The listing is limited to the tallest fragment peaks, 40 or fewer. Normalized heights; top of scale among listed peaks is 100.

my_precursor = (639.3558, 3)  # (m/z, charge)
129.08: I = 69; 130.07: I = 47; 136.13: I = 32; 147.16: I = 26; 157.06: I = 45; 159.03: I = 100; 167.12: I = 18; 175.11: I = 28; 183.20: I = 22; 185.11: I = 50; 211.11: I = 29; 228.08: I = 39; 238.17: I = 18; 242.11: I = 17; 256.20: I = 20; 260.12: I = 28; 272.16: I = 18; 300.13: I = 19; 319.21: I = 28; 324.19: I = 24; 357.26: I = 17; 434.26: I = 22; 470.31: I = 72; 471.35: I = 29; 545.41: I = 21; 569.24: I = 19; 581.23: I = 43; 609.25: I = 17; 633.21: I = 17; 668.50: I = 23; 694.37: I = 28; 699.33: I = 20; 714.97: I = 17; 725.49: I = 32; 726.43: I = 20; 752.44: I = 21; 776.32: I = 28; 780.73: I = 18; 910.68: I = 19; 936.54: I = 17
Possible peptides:
- PSATYLWEDKGVVPLLK (confidence 99%)
Modified residues: none
Formula: C91H142N20O25
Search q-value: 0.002
Species: Mycolicibacterium smegmatis
Neutral mass: 1915.046 Da
Order not fixed by the main ion series: P1-S2, L6-K10, P14-L15
Peak identities: 129.08 (y1-H2O); 136.13 (imm(Y)); 147.16 (y1); 157.06 (a2); 159.03 (imm(W)); 167.12 (b2-H2O); 185.11 (b2); 228.08 (a3); 238.17 (b3-H2O); 242.11 (y2-H2O); 256.20 (b3); 260.12 (y2); 357.26 (b4); 470.31 (y4); 471.35 (y4 iso1); 668.50 (y6); 699.33 (y12++); 714.97 (b13-H2O++); 725.49 (y7); 780.73 (y13++)

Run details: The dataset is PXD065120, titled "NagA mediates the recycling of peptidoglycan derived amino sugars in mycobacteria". Derived from Mycolicibacterium smegmatis. Conditions of this sample: material: whole cells; medium: Middlebrook 7H9; time: mid-exponential phase (OD600 0.8); genotype: nagA deletion mutant. The digestion used trypsin. Measurements were performed with Orbitrap Fusion as the instrument. The fragment scans are low resolution (about ±0.5 m/z).